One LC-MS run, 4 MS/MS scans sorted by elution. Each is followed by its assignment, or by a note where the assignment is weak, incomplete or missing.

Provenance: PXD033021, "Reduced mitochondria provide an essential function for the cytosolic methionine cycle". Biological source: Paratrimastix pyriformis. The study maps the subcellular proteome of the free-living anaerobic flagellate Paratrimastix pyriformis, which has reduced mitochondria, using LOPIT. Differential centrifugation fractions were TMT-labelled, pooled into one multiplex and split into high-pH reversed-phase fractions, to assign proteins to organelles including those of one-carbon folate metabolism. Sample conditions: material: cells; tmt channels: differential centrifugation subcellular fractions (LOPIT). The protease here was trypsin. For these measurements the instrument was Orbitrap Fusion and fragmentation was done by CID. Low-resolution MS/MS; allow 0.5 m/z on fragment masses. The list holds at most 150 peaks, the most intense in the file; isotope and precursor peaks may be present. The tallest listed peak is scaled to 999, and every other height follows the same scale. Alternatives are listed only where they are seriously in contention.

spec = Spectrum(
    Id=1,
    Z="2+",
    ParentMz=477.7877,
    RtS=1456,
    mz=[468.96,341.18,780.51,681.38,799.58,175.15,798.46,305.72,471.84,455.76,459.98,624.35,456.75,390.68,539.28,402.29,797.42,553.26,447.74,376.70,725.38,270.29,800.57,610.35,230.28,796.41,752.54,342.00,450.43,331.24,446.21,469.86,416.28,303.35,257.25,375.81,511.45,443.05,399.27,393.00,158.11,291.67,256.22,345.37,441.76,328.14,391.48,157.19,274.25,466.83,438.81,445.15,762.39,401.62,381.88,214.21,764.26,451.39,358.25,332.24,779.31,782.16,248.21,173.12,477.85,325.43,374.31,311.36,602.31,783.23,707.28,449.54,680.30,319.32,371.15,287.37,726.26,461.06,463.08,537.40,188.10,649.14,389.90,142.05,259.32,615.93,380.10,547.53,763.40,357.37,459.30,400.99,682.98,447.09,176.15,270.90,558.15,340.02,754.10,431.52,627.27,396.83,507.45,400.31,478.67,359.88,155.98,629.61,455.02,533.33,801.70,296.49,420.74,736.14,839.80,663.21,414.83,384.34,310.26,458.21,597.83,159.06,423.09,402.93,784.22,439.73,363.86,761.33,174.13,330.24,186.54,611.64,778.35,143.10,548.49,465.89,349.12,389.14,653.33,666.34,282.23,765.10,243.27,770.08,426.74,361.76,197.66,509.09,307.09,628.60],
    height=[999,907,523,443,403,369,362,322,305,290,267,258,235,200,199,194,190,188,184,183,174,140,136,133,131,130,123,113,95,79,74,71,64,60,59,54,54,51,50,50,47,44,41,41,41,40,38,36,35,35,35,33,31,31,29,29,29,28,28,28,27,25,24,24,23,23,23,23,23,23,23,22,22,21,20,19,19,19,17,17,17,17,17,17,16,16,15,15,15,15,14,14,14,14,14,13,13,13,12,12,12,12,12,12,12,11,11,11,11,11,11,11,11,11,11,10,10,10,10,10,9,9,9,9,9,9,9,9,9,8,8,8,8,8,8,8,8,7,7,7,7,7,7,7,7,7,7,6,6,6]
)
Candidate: [+229.1629]-TAHAAVR
Match probability: 85%
Alternatives: anything else [15%]
Explained intensity: 47%
Identified fragments: 468.96 = parent-H2O++ | 341.18 = b5++ | 780.51 = b6 | 681.38 = b5 | 175.15 = y1 | 305.72 = b4++ | 624.35 = y6 | 539.28 = b3 | 402.29 = b2 | 553.26 = y5 | 610.35 = b4 | 331.24 = b1 | 416.28 = y4 | 257.25 = y2-NH3 | 399.27 = y4-NH3 | 158.11 = y1-NH3 | 256.22 = y2-H2O | 345.37 = y3 | 157.19 = y1-H2O | 274.25 = y2 | 762.39 = b6-H2O | 374.31 = a2 | 763.40 = b6-H2O isotope | 400.31 = y4-NH3 isotope

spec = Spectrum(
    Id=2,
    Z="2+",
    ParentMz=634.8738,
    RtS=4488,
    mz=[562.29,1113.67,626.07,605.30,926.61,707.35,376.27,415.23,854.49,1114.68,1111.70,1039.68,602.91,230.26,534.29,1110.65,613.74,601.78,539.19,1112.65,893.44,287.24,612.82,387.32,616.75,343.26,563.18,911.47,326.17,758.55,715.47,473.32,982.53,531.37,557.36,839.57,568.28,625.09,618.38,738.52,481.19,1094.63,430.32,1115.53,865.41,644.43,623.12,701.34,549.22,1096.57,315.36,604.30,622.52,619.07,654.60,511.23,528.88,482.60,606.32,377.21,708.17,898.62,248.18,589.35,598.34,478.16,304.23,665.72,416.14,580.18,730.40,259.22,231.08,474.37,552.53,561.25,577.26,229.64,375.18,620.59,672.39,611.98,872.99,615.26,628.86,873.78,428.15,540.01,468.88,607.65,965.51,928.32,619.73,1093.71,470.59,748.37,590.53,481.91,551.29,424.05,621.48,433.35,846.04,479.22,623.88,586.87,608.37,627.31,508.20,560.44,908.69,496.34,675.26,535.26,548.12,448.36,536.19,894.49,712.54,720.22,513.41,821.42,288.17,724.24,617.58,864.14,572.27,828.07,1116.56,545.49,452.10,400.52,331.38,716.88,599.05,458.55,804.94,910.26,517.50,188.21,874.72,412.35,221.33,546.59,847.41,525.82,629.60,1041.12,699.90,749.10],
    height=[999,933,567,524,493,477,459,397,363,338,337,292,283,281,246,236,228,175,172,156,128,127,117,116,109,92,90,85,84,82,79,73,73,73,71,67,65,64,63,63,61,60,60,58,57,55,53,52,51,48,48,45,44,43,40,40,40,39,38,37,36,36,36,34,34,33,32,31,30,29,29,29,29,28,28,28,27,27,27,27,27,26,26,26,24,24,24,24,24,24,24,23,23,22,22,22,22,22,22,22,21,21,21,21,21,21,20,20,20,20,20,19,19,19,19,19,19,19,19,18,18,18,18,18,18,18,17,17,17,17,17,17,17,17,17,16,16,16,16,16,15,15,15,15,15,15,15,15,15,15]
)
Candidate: [+229.1629]-GQFAPYK[+229.1629]
Match probability: 50%
Alternatives: anything else [50%]
Identified fragments: 562.29 = b3 | 626.07 = parent-H2O++ | 707.35 = y4 | 376.27 = y1 | 415.23 = b2 | 854.49 = y5 | 534.29 = a3 | 539.19 = y2 | 893.44 = b6 | 287.24 = b1 | 387.32 = a2 | 563.18 = b3 isotope | 982.53 = y6 | 618.38 = y3-H2O | 377.21 = y1 isotope | 708.17 = y4 isotope | 416.14 = b2 isotope | 730.40 = b5 | 259.22 = a1 | 540.01 = y2 isotope | 965.51 = y6-NH3 | 894.49 = b6 isotope

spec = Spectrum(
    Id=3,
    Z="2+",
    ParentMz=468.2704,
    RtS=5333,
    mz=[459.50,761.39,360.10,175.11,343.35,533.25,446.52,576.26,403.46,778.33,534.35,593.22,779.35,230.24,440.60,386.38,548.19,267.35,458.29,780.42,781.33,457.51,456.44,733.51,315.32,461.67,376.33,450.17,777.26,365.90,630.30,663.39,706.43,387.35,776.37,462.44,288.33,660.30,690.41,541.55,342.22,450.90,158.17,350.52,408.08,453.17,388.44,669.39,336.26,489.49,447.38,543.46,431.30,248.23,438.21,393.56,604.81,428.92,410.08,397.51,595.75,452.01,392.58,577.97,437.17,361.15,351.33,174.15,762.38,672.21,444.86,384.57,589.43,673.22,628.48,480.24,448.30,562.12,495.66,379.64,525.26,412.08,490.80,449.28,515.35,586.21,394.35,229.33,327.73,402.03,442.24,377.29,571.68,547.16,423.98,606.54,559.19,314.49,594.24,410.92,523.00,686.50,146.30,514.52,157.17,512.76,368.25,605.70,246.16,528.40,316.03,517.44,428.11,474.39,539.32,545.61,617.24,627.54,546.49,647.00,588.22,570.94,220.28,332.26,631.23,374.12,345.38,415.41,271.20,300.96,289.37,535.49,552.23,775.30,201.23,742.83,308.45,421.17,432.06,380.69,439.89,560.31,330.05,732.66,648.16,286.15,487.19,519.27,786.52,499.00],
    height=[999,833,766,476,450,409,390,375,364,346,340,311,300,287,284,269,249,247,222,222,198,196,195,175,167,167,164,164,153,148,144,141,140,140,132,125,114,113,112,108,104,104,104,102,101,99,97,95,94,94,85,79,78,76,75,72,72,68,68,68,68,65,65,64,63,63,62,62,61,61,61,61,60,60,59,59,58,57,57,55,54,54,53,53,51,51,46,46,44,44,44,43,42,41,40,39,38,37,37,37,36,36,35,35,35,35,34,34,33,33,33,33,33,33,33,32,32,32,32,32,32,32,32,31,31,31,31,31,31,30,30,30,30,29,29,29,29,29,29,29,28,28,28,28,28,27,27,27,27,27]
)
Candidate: none found

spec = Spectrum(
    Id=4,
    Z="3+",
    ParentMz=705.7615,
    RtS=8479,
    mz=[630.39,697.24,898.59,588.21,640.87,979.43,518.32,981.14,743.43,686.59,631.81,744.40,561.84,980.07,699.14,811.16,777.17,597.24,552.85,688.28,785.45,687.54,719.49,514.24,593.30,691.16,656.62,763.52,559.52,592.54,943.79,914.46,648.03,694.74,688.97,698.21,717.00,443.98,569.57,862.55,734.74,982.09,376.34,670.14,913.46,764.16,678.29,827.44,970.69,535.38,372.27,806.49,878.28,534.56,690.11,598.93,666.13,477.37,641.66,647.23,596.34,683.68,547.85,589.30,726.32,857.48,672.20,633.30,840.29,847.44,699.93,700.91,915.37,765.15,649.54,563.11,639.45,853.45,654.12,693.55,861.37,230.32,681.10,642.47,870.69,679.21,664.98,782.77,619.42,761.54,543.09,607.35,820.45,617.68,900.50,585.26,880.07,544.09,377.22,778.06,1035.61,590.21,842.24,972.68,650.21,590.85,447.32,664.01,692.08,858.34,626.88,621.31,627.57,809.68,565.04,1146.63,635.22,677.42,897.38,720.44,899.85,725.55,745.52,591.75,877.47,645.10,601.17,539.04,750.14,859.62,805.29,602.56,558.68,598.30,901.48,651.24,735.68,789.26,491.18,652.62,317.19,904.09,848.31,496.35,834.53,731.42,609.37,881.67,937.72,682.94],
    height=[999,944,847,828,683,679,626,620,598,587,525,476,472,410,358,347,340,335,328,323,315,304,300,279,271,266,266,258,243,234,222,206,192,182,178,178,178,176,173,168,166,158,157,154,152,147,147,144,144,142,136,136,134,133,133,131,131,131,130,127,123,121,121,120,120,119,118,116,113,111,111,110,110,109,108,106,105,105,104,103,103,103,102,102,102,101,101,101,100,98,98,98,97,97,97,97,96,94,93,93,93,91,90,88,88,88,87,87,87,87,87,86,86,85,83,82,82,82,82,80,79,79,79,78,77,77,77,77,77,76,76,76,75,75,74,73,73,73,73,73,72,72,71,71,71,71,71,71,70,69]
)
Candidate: unassigned